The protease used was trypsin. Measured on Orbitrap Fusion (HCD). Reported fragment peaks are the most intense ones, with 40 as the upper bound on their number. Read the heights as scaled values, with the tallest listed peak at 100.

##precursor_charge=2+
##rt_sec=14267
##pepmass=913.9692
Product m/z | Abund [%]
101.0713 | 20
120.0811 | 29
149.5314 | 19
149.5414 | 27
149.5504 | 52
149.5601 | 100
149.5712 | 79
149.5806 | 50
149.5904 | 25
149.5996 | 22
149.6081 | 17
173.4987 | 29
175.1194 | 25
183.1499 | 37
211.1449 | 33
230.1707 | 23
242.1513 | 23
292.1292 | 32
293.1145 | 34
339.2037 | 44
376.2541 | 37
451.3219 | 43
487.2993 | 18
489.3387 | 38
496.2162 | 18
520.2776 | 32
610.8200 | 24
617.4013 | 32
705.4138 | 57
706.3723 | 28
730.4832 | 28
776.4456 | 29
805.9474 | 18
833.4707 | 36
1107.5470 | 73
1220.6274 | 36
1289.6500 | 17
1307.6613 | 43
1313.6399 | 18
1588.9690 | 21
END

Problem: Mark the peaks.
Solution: 520.28 [y4], 376.25 [b1 +[TMTpro]-A], 489.34 [b2 +L], 705.41 [b4 +TD], 776.45 [b5 +A], 833.47 [b6 +G], 1107.55 [b8 +C[Carbamidomethyl]N], 1220.63 [b9 +L], 1307.66 [b10 +S], 292.13 [y2-18], 293.11 [y2-17], 1289.65 [b10-18], 339.20 [PLQ internal], 101.07 [imm. Q]

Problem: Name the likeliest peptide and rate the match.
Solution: [TMTpro]-ALTDAGC[Carbamidomethyl]NLSPLQY [99%]

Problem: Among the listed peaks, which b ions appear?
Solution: b1, b2, b4, b5, b6, b8, b9 and b10.